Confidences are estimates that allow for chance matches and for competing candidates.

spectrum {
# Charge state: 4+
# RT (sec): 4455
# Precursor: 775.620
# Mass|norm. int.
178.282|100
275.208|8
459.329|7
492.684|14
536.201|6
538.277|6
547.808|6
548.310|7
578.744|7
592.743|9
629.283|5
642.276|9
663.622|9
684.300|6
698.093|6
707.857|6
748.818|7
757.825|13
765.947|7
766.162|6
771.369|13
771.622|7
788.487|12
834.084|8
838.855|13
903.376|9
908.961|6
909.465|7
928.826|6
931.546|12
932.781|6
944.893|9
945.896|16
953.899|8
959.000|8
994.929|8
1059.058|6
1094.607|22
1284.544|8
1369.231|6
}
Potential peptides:
#1 AYNHDMHDSLVTEYETVYETLEALKK: very likely
PTMs: none; Molecular formula: C137H207N33O47S; Intensity explained: 40%; Backbone bonds with an ion: 11 of 25
Fragment matches:
- y(2) +KK, 275.208
- y(4) +AL, 459.329
- y(8), 931.546
- y(9) +Y, 1094.607
- y(9)++, 547.808
- y(15)++, 908.961
- b(8)++, 492.684
- b(9)++ +S, 536.201
- b(10)++ +L, 592.743
- b(11)++ +V, 642.276
- b(14)++ +TEY, 838.855
- b(15)++ +E, 903.376
- b(16)++ +T, 953.899
- b(16)-H2O++, 944.893
- prec-NH3++++, 771.369
- y(9)++ isotope, 548.310
- prec-NH3++++ isotope, 771.622
- y(15)++ isotope, 909.465

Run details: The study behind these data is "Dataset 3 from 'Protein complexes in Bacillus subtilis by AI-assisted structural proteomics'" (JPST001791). The origin of the sample is Bacillus subtilis subsp. subtilis str. 168. In-cell crosslinking mass spectrometry with the cleavable crosslinker DSSO was used to map protein-protein interactions in Bacillus subtilis. For this dataset the soluble proteome of crosslinked cells was separated by protein size exclusion chromatography into pools, each digested, with crosslinked peptides enriched and fractionated by cation exchange and peptide size exclusion chromatography before LC-MS; results were used to validate AlphaFold-Multimer models. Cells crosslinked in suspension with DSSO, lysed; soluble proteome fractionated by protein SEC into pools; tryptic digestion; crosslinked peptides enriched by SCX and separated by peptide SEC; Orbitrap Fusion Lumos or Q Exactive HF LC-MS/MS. Experimental condition: strain: 168; material: cells, soluble proteome; treatment: in-cell crosslinking with DSSO; extract: crosslinked peptides enriched by cation exchange and size exclusion chromatography. Enzyme: trypsin. Acquisition was done on Orbitrap Fusion Lumos.